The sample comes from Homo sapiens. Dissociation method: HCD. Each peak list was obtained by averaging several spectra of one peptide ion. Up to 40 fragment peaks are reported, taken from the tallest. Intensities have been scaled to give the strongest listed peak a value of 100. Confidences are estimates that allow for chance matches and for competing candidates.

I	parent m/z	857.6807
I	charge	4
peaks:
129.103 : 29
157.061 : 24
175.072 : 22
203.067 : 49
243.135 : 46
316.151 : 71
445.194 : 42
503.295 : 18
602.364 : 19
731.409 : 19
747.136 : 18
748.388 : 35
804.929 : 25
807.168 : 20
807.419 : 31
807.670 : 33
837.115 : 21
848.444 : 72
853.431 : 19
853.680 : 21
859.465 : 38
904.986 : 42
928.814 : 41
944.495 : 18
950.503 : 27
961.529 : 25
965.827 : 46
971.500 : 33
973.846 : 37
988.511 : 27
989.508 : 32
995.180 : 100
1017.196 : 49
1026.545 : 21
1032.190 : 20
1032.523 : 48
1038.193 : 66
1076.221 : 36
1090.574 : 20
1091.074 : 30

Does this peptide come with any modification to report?
Yes, the peptide carries oxidation on M7.

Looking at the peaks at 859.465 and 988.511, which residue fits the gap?
The observed gap, 129.046, agrees with the residue mass of glutamate (E), 129.043.

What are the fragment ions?
m/z 503.30: y(4)
m/z 602.36: y(5) +V
m/z 731.41: y(6) +E
m/z 859.47: y(7) +Q
m/z 988.51: y(8) +E
m/z 748.39: y(12)++
m/z 804.93: y(13)++ +L
m/z 848.44: y(14)++ +S
m/z 904.99: y(15)++ +L
m/z 961.53: y(16)++ +L
m/z 1090.57: y(18)++ +EE
m/z 928.81: y(23)+++
m/z 971.50: y(24)+++ +Q
m/z 995.18: y(25)+++ +A
m/z 1038.19: y(26)+++ +E
m/z 807.17: y(27)++++ +L
m/z 203.07: b(2) +SD
m/z 316.15: b(3) +L
m/z 445.19: b(4) +E
m/z 175.07: a(2)
m/z 853.43: precursor-NH3++++
m/z 243.14: int LE
m/z 807.42: y(27)++++ M+1
m/z 807.67: y(27)++++ M+2
m/z 853.68: precursor-NH3++++ M+1
m/z 989.51: y(8) M+1
m/z 1091.07: y(18)++ M+1

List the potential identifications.
SDLEAQM[+15.9949]ESLKEELLSLKQNHEQEVNTLR (0.99)